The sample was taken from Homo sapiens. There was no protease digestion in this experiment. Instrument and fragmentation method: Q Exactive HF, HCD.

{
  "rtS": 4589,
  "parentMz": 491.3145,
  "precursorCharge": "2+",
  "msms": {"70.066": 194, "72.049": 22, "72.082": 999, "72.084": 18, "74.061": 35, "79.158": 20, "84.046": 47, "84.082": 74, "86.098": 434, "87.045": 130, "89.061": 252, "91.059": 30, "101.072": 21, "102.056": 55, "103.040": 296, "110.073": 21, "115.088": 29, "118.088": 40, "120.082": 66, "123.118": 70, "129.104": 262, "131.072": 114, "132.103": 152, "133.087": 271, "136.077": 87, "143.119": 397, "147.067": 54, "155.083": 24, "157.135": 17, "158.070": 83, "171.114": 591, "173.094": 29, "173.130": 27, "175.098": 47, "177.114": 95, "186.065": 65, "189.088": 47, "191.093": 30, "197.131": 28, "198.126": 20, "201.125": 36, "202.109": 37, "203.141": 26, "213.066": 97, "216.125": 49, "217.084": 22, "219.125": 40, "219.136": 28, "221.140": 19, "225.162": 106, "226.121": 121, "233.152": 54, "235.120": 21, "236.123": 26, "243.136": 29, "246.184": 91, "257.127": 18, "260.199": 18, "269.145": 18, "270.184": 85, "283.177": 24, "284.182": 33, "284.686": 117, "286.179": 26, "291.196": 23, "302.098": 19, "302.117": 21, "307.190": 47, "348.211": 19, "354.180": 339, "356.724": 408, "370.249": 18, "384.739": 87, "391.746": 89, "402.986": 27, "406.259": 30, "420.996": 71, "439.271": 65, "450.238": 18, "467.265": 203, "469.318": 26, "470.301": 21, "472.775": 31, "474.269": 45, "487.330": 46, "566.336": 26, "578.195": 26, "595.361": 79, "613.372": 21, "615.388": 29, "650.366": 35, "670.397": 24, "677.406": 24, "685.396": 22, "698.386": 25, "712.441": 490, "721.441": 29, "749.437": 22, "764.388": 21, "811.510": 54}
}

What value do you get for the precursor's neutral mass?
Multiplying (m/z − 1.00728) by 2 gives a neutral mass of 980.614 Da.

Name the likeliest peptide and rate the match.
GLVPQQIKV
Est. probability: 99%

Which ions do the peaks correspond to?
70.066 = imm. P; 72.082 = imm. V; 84.046 = imm. Q-17; 84.082 = imm. K-17; 86.098 = imm. L/I; 101.072 = imm. Q; 118.088 = y1; 143.119 = a2; 171.114 = b2; 197.131 = int. VP; 198.126 = int. PQ-28; 226.121 = int. PQ; 246.184 = y2; 257.127 = int. QQ; 270.184 = b3; 348.211 = y6-17^2; 354.180 = int. PQQ; 356.724 = y6^2; 370.249 = int. QIK; 406.259 = y7^2; 467.265 = int. PQQI; 469.318 = y4-18; 470.301 = y4-17; 487.330 = y4; 595.361 = int. PQQIK; 615.388 = y5; 712.441 = y6; 811.510 = y7

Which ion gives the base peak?
m/z 72.082 represents imm. V, namely the immonium ion of valine.

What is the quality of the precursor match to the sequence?
That is an error of +12.8 ppm, since the calculated m/z is 491.3082.

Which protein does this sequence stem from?
Vigilin (HDLBP, Q00341), residues 18 to 26.